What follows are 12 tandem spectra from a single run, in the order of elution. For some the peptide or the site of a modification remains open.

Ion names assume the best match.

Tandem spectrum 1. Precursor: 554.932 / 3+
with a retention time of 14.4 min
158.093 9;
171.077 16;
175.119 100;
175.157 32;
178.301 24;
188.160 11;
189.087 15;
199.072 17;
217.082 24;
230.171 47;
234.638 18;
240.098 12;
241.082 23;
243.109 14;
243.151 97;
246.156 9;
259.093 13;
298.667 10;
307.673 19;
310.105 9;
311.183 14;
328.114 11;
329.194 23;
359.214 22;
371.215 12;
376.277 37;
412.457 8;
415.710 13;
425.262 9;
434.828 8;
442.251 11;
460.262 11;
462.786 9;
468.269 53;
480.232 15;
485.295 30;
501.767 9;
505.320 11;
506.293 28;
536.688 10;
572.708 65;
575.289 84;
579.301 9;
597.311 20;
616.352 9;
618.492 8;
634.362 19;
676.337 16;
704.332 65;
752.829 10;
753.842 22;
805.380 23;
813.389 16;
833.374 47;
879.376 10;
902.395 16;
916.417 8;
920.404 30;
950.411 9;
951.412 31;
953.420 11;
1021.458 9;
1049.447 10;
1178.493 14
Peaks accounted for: y1 +R at 175.119, y4 +PGR at 485.295, y4 2+ at 243.151, y5 2+ +E at 307.673, y7 2+ +SE at 415.710, y8 2+ +E at 480.232, b1 +[TMT6plex]-E at 359.214, b2 +T at 460.262, b3 +D at 575.289, b4 +E at 704.332, b5 +E at 833.374, b6 +S at 920.404, b7 +E at 1049.447, b8 +E at 1178.493, y1-NH3 at 158.093, y3-NH3 at 371.215, y4-NH3 at 468.269, y4-NH3 2+ at 234.638, y5-NH3 at 597.311, y5-H2O 2+ at 298.667, y7-NH3 at 813.389, b2-H2O at 442.251, b6-H2O at 902.395, a4 at 676.337, a5 at 805.380, a7 at 1021.458, internal-TD-CO at 189.087, internal-TD-H2O at 199.072, internal-TD at 217.082, internal-EE-H2O at 241.082, internal-EE at 259.093, internal-PGR at 311.183, whole tag at 230.171
Hits:
#1 [TMT6plex]-ETDEESEEPGRR | 99%
Modifications: a TMT 6/10/11-plex tag on the N-terminus
Molecular formula: C63[13C]4H108N19[15N]O29
Theoretical neutral mass: 1661.7696 Da
Matched intensity: 65%
Protein match: Beta-secretase 1 (Bace1, P56818)
Observed mass: 1661.774 Da

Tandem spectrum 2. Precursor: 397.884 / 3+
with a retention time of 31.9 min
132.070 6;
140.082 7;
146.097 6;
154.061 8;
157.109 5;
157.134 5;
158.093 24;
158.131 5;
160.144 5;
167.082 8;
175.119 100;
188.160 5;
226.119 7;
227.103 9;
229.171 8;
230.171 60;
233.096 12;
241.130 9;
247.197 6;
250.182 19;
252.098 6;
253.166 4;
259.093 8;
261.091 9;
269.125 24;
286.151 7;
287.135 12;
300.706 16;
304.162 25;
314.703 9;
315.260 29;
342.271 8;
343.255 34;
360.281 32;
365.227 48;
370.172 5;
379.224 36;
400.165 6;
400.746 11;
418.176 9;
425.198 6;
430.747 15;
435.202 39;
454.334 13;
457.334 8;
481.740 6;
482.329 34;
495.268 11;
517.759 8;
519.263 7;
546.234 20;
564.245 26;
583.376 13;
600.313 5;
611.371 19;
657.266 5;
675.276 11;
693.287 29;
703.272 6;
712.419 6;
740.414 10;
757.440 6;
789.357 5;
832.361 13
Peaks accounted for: y1 +R at 175.119, y2 +E at 304.162, y3 +M at 435.202, y4 +E at 564.245, y5 +E at 693.287, y6 2+ +R at 425.198, b1 +[TMT6plex]-L at 343.255, b2 2+ +R at 250.182, b3 2+ +E at 314.703, b4 +E at 757.440, b4 2+ at 379.224, y1-H2O at 157.109, y1-NH3 at 158.093, y2-H2O at 286.151, y2-NH3 at 287.135, y3-NH3 at 418.176, y4-H2O at 546.234, y5-H2O at 675.276, y6-NH3 at 832.361, b2-NH3 at 482.329, b3-NH3 at 611.371, b4-NH3 at 740.414, a1 at 315.260, internal-EM-CO at 233.096, internal-EE at 259.093, internal-EM at 261.091, whole tag at 230.171
Hits:
#1 [TMT6plex]-LREEMER | 99%
Modifications: a TMT 6/10/11-plex tag on the N-terminus
Molecular formula: C46[13C]4H87N14[15N]O16S
Theoretical neutral mass: 1190.6280 Da
Matched intensity: 63%
Observed mass: 1190.630 Da

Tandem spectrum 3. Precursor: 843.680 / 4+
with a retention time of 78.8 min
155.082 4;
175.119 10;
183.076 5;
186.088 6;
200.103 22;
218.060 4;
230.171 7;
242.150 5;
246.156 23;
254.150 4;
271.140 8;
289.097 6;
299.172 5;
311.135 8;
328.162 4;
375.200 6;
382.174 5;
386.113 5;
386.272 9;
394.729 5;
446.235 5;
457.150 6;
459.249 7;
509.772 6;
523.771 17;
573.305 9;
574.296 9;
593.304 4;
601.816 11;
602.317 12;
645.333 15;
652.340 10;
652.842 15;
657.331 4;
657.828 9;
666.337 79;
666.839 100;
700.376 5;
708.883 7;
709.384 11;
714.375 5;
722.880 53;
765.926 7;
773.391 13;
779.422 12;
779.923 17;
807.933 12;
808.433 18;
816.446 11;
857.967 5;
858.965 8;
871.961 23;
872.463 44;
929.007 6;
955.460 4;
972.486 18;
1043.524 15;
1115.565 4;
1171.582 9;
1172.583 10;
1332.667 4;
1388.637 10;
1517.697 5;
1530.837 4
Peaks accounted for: y1 +R at 175.119, y2 +A at 246.156, y3 +E at 375.200, y4 +A at 446.235, y5 +Q at 574.296, y6 +A at 645.333, y7 +Q at 773.391, y9 +QA at 972.486, y10 +A at 1043.524, y12 +GA at 1171.582, y14 +GC[Carbamidomethyl] at 1388.637, b1 +[TMT6plex]-R at 386.272, b4 2+ +HHQ at 394.729, b5 2+ +E at 459.249, b6 2+ +E at 523.771, b7 2+ +V at 573.305, b8 2+ +G at 601.816, b9 2+ +E at 666.337, b10 2+ +L at 722.880, b11 2+ +L at 779.422, b12 2+ +G at 807.933, b13 2+ +Q at 871.961, y9-NH3 at 955.460, b8-NH3 2+ at 593.304, b9-H2O 2+ at 657.331, b9-NH3 2+ at 657.828, internal-GQ at 186.088, internal-AQ at 200.103, internal-GC[Carbamidomethyl] at 218.060, internal-QI at 242.150, internal-AAQ at 271.140, internal-C[Carbamidomethyl]GA at 289.097, internal-LGQ at 299.172, internal-QAQ at 328.162, whole tag at 230.171, b8 2+ isotope at 602.317, b9 2+ isotope at 666.839, b11 2+ isotope at 779.923, b12 2+ isotope at 808.433, b13 2+ isotope at 872.463, y12 isotope at 1172.583
Hits:
#1 [TMT6plex]-RHHQEEVGELLGQIQGC[Carbamidomethyl]GAAQAQAQAEAR | 99%
Modifications: a TMT 6/10/11-plex tag on the N-terminus and carbamidomethylation on C17
Molecular formula: C136[13C]4H228N47[15N]O47S
Theoretical neutral mass: 3370.6752 Da
Matched intensity: 81%
Protein match: Neurofilament heavy polypeptide (Nefh, P19246)
Observed mass: 3370.691 Da

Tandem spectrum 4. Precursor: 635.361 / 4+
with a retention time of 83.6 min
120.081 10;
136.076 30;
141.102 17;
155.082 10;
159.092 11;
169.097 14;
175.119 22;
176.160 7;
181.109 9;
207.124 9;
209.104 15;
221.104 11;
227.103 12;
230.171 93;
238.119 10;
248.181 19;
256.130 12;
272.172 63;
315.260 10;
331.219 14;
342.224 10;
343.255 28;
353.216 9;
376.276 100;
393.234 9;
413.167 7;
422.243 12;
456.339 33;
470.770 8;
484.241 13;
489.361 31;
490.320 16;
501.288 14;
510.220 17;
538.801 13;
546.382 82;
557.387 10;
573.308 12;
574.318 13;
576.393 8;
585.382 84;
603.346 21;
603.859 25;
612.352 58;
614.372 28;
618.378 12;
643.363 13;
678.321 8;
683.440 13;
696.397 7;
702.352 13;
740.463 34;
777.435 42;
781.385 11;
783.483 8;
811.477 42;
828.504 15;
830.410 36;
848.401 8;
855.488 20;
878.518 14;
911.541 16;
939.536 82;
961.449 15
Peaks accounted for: y1 +K[TMT6plex] at 376.276, y2 +I at 489.361, y3 +G at 546.382, y4 +H at 683.440, y4 2+ at 342.224, y5 +G at 740.463, y6 +D at 855.488, y10 2+ at 612.352, y12 2+ +PA at 696.397, b1 +[TMT6plex]-L at 343.255, b2 +I at 456.339, b3 +E at 585.382, b5 +PE at 811.477, b6 +Q at 939.536, b7 2+ +H at 538.801, b8 2+ +A at 574.318, y10-H2O 2+ at 603.346, a1 at 315.260, a3 at 557.387, a5 at 783.483, a6 at 911.541, internal-AP-CO at 141.102, internal-PG at 155.082, internal-AP at 169.097, internal-HA-CO at 181.109, internal-HA at 209.104, internal-EP at 227.103, internal-PGT-H2O at 238.119, internal-PGT at 256.130, internal-PGTLD at 484.241, whole tag at 230.171
Hits:
#1 [TMT6plex]-LIEPEQHAPAPGTLDGHGIK[TMT6plex] | 99%
Modifications: a TMT 6/10/11-plex tag on the N-terminus and a TMT 6/10/11-plex tag on K20
Molecular formula: C108[13C]8H186N28[15N]2O33
Theoretical neutral mass: 2537.4008 Da
Matched intensity: 63%
Protein match: Serine-rich coiled-coil domain-containing protein 2 (Ccser2, Q3UHI0)
Observed mass: 2537.415 Da
Probably mixed in: [TMT6plex]-EAALYPHLPPEADPR [z=3] - y1 at 175.119, y2 at 272.172, b3 at 501.288, b4 at 614.372, b5 at 777.435, y7 at 781.385

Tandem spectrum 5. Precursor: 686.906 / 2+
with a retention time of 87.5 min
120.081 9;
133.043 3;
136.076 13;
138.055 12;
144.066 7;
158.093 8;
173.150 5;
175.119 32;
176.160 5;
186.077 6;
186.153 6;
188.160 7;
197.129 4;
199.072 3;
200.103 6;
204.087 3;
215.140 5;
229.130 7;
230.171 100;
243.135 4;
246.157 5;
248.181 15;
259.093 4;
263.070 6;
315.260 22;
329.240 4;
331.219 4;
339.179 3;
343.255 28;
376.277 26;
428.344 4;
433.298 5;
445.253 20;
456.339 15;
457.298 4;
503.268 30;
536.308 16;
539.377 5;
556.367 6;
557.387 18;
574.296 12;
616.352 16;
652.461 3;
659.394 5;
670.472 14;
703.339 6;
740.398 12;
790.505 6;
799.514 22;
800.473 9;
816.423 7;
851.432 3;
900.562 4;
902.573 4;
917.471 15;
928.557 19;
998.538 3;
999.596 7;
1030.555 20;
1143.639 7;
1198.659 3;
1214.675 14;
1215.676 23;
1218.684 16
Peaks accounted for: y1 +R at 175.119, y2 +A at 246.157, y4 +AQ at 445.253, y5 +E at 574.296, y6 +E at 703.339, y7 +L at 816.423, y8 +T at 917.471, y9 +L at 1030.555, b1 +[TMT6plex]-L at 343.255, b2 +L at 456.339, b3 +T at 557.387, b4 +L at 670.472, b5 +E at 799.514, b6 +E at 928.557, b7 +A at 999.596, y1-NH3 at 158.093, y2-NH3 at 229.130, b3-H2O at 539.377, b4-H2O at 652.461, a1 at 315.260, a2 at 428.344, a6 at 900.562, whole tag at 230.171
Hits:
#1 [TMT6plex]-LLTLEEAQAR | 99%
Modifications: a TMT 6/10/11-plex tag on the N-terminus
Molecular formula: C57[13C]4H106N15[15N]O19
Theoretical neutral mass: 1371.7925 Da
Matched intensity: 53%
Observed mass: 1371.797 Da

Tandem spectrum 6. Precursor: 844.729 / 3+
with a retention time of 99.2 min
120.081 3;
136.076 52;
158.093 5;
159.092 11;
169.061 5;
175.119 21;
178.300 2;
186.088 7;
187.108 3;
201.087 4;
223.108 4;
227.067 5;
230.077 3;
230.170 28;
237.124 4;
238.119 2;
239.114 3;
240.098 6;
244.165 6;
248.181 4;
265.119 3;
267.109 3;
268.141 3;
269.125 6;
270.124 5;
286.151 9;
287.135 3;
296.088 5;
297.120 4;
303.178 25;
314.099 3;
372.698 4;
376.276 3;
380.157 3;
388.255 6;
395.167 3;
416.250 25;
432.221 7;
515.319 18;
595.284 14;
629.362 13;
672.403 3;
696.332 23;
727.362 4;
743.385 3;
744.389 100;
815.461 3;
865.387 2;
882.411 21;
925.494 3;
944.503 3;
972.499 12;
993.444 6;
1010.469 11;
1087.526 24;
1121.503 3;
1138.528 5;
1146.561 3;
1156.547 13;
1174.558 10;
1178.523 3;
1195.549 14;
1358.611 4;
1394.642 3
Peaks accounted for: y1 +R at 175.119, y2 +Q at 303.178, y3 +E at 432.221, y4 +Y at 595.284, y5 +T at 696.332, y6 +W at 882.411, y7 +Q at 1010.469, y8 +Q at 1138.528, y9 +G at 1195.549, y10 +Y at 1358.611, b1 +[TMT6plex]-W at 416.250, b2 +V at 515.319, b3 +N at 629.362, b4 +D at 744.389, b6 +VE at 972.499, b7 +D at 1087.526, b8 +S at 1174.558, b10 +YG at 1394.642, y1-NH3 at 158.093, y2-NH3 at 286.151, y6-NH3 at 865.387, y7-NH3 at 993.444, y8-NH3 at 1121.503, y9-NH3 at 1178.523, b4-NH3 at 727.362, b8-H2O at 1156.547, a1 at 388.255, a6 at 944.503, a8 at 1146.561, internal-GQ at 186.088, internal-ND at 230.077, internal-TY-CO at 237.124, internal-TY at 265.119, imm(Y) at 136.076, imm(W) at 159.092, whole tag at 230.170
Hits:
#1 [TMT6plex]-WVNDVEDSYGQQWTYEQR | 99%
Modifications: a TMT 6/10/11-plex tag on the N-terminus
Molecular formula: C110[13C]4H159N28[15N]O37
Theoretical neutral mass: 2531.1556 Da
Matched intensity: 83%
Protein match: Sodium/potassium-transporting ATPase subunit alpha-1 (Atp1a1, Q8VDN2)
Observed mass: 2531.165 Da

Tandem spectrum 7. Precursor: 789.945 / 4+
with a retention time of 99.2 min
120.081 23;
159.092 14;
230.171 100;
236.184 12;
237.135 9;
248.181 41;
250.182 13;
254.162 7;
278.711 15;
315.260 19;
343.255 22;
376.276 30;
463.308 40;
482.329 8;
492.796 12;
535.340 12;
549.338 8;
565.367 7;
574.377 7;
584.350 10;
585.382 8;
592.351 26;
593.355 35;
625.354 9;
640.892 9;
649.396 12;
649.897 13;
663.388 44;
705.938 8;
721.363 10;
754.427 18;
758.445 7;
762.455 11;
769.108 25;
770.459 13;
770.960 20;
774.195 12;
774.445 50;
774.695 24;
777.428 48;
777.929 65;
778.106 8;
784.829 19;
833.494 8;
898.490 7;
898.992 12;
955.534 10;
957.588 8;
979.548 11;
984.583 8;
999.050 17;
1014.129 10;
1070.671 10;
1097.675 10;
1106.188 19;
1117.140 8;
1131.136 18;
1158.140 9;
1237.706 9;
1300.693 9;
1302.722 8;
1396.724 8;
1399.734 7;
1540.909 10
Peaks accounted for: y1 +K[TMT6plex] at 376.276, y2 +S at 463.308, y3 +E at 592.351, y4 +A at 663.388, y5 +V at 762.455, y6 +A at 833.494, y11 at 1300.693, y13 2+ +PR at 777.428, y15 2+ +LE at 898.490, b1 +[TMT6plex]-L at 343.255, b2 2+ +R at 250.182, b2-NH3 at 482.329, b7-CH4SO at 984.583, b8-CH4SO at 1097.675, a1 at 315.260, imm(F) at 120.081, whole tag at 230.171, y13 2+ isotope at 777.929, y15 2+ isotope at 898.992
Hits:
#1 [TMT6plex]-LRM[Oxidation]PTFGLSLLEPRPSGPEAVAESK[TMT6plex] | 90%
Modifications: a TMT 6/10/11-plex tag on the N-terminus, oxidation on M3 and a TMT 6/10/11-plex tag on K25
Molecular formula: C135[13C]8H236N34[15N]2O41S
Theoretical neutral mass: 3155.7419 Da
Matched intensity: 45%
Protein match: Periaxin (Prx, O55103)
Observed mass: 3155.751 Da

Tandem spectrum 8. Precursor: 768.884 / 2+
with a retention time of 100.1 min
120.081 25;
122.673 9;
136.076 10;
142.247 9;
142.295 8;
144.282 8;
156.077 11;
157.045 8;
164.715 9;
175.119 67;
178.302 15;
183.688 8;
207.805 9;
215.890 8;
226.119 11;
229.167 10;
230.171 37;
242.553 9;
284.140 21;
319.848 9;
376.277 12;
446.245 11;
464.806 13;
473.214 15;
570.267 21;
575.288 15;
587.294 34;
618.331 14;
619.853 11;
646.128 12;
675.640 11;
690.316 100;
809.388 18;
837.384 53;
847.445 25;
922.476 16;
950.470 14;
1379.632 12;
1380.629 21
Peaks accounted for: y1 +R at 175.119, y4 +PWE at 587.294, y6 +FL at 847.445, b2 +[TMT6plex]-SE at 446.245, b3 +E at 575.288, b4 +D at 690.316, b5 +F at 837.384, b6 +L at 950.470, y3-NH3 at 473.214, y4-NH3 at 570.267, a5 at 809.388, a6 at 922.476, internal-PW at 284.140, imm(F) at 120.081, whole tag at 230.171
Hits:
#1 [TMT6plex]-SEEDFLPWER | 99%
Modifications: a TMT 6/10/11-plex tag on the N-terminus
Molecular formula: C67[13C]4H102N15[15N]O22
Theoretical neutral mass: 1535.7459 Da
Matched intensity: 65%
Protein match: Glutamyl aminopeptidase (Enpep, P16406)
Observed mass: 1535.753 Da

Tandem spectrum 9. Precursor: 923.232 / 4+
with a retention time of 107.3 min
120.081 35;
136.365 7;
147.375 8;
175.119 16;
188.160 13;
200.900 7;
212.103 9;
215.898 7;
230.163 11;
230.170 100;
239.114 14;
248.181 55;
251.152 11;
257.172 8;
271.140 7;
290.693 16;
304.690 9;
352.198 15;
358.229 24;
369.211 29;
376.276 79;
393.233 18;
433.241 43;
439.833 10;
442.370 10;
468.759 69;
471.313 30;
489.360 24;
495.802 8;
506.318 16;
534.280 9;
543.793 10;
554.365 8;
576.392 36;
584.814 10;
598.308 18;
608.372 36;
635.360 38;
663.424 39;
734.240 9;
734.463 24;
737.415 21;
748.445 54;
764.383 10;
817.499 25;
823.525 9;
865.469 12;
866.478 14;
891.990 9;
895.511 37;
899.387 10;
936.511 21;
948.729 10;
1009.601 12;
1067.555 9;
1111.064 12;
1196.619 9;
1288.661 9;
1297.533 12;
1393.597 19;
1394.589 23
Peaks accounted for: y1 +K[TMT6plex] at 376.276, y2 +L at 489.360, y3 +S at 576.392, y4 +S at 663.424, y5 +A at 734.463, b1 +[TMT6plex]-Q at 358.229, b2 +L at 471.313, b3 +H at 608.372, b3 2+ at 304.690, b4 +E at 737.415, b4 2+ at 369.211, b5 +Q at 865.469, b5 2+ at 433.241, b6 +A at 936.511, b6 2+ at 468.759, b7 +M at 1067.555, b7 2+ at 534.280, b8 2+ +Q at 598.308, b11 2+ +FGQ at 764.383, internal-TH at 239.114, internal-LH at 251.152, internal-LTH at 352.198, imm(F) at 120.081, whole tag at 230.170
Hits:
#1 [TMT6plex]-QLHEQAMQFGQLLTHLDTTQQM[Oxidation]MASSLK[TMT6plex] | 50%
#2 [TMT6plex]-QLHEQAMQFGQLLTHLDTTQQMM[Oxidation]ASSLK[TMT6plex] | 45%
The site of the modification is ambiguous.
Protein match: Dynactin subunit 2 (Dctn2, Q99KJ8)
Observed mass: 3688.899 Da

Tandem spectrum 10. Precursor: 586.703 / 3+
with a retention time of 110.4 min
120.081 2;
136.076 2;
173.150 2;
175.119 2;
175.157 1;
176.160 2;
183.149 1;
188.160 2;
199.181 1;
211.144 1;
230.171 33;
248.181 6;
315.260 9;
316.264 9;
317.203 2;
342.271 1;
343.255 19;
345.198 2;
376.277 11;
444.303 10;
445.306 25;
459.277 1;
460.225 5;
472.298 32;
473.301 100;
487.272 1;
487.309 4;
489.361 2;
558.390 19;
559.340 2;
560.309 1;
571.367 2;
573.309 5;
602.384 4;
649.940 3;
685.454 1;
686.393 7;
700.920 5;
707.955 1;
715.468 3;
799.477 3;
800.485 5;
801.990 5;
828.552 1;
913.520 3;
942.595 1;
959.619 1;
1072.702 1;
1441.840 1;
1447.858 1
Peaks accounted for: y1 +K[TMT6plex] at 376.277, y6 at 959.619, y7 +L at 1072.702, y9 2+ +LI at 649.940, b1 +[TMT6plex]-D at 345.198, b2 +D at 460.225, b3 +L at 573.309, b4 +I at 686.393, b5 +L at 799.477, b6 +N at 913.520, y3-NH3 at 602.384, y4-NH3 at 715.468, y5-NH3 at 828.552, y6-NH3 at 942.595, a1 at 317.203, whole tag at 230.171
Hits:
#1 [TMT6plex]-DDLILNIISRK[TMT6plex] | 90%
Modifications: a TMT 6/10/11-plex tag on the N-terminus and a TMT 6/10/11-plex tag on K11
Molecular formula: C73[13C]8H142N18[15N]2O22
Theoretical neutral mass: 1757.0817 Da
Matched intensity: 23%
Protein match: Transmembrane protein 126A (Tmem126a, Q9D8Y1)
Observed mass: 1757.087 Da

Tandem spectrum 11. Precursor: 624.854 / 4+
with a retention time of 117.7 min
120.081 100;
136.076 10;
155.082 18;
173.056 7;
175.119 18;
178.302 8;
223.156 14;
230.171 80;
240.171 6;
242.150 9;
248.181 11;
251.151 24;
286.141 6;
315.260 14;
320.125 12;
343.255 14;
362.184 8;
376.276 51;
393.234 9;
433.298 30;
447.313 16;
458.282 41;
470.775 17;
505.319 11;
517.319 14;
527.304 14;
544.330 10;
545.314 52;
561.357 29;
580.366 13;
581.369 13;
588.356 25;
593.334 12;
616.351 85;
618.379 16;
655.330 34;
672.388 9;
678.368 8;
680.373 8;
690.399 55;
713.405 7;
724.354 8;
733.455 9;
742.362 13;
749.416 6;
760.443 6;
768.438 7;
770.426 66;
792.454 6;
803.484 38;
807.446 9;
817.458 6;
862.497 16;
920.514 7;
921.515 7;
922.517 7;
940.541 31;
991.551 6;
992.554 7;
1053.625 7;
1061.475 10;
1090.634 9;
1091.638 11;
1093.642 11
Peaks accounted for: y1 +K[TMT6plex] at 376.276, y2 +G at 433.298, y3 +Q at 561.357, y4 +E at 690.399, y5 +I at 803.484, y6 2+ +H at 470.775, y7 +L at 1053.625, y12 2+ at 807.446, y17 3+ at 680.373, b1 +[TMT6plex]-I at 343.255, b2 +D at 458.282, b3 +S at 545.314, b4 +A at 616.351, b5 +P at 713.405, b6 +G at 770.426, y3-NH3 at 544.330, y4-H2O at 672.388, b3-H2O at 527.304, b8-H2O at 922.517, a1 at 315.260, a3 at 517.319, a4 at 588.356, internal-PG at 155.082, internal-GD at 173.056, internal-LH-CO at 223.156, internal-LQ at 242.150, internal-LH at 251.151, internal-LGD at 286.141, internal-GDF at 320.125, imm(F) at 120.081, whole tag at 230.171
Hits:
#1 [TMT6plex]-IDSAPGLGDFLQLHIEQGK[TMT6plex] | 99%
Modifications: a TMT 6/10/11-plex tag on the N-terminus and a TMT 6/10/11-plex tag on K19
Molecular formula: C107[13C]8H184N26[15N]2O33
Theoretical neutral mass: 2495.3790 Da
Matched intensity: 70%
Observed mass: 2495.387 Da

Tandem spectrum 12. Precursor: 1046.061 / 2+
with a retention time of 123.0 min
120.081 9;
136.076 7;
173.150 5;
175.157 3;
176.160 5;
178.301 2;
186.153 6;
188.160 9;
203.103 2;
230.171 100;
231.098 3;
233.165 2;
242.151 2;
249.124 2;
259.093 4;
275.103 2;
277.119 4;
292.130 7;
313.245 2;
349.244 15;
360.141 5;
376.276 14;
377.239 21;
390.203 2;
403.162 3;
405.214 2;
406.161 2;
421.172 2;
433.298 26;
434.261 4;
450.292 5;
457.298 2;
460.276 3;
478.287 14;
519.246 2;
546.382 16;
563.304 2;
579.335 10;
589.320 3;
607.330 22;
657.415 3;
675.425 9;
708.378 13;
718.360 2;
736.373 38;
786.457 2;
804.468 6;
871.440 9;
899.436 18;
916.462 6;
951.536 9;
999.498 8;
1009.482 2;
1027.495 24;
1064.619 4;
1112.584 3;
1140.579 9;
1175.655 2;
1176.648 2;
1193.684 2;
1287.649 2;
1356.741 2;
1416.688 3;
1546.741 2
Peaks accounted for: y1 +K[TMT6plex] at 376.276, y2 +G at 433.298, y3 +L at 546.382, y4 +E at 675.425, y5 +E at 804.468, y6 +F at 951.536, y7 +L at 1064.619, b1 +[TMT6plex]-F at 377.239, b2 +T at 478.287, b3 +E at 607.330, b4 +E at 736.373, b5 +Y at 899.436, b6 +Q at 1027.495, b7 +L at 1140.579, b8 +F at 1287.649, b9 +E at 1416.688, y4-H2O at 657.415, y5-H2O at 786.457, y8-NH3 at 1175.655, b2-H2O at 460.276, b3-H2O at 589.320, b4-H2O at 718.360, b6-H2O at 1009.482, a1 at 349.244, a2 at 450.292, a3 at 579.335, a4 at 708.378, a5 at 871.440, a6 at 999.498, a7 at 1112.584, internal-TE-CO at 203.103, internal-TE at 231.098, internal-QL at 242.151, internal-FE-CO at 249.124, internal-EE at 259.093, internal-FE at 277.119, internal-YQ at 292.130, internal-TEE at 360.141, internal-LFE at 390.203, internal-EYQ-H2O at 403.162, internal-YQL at 405.214, internal-FEE at 406.161, internal-EYQ at 421.172, internal-LFEE at 519.246, imm(F) at 120.081, imm(Y) at 136.076, whole tag at 230.171, y8-NH3 isotope at 1176.648
Hits:
#1 [TMT6plex]-FTEEYQLFEELGK[TMT6plex] | 99%
Modifications: a TMT 6/10/11-plex tag on the N-terminus and a TMT 6/10/11-plex tag on K13
Molecular formula: C92[13C]8H149N17[15N]2O29
Theoretical neutral mass: 2090.0978 Da
Matched intensity: 89%
Protein match: Calcium/calmodulin-dependent protein kinase type II subunit alpha (Camk2a, P11798)
Observed mass: 2090.107 Da

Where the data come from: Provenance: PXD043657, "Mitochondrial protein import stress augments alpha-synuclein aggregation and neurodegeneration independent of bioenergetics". Source species: Mus musculus. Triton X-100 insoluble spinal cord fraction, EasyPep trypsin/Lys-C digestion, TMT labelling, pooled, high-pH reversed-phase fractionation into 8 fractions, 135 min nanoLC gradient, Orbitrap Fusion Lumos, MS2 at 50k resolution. Conditions of this sample: material: spinal cord, Triton X-100 insoluble fraction; extract: 0.5% Triton X-100 insoluble fraction. Digestion protease: trypsin. What were the spectra measured on? Orbitrap Fusion Lumos.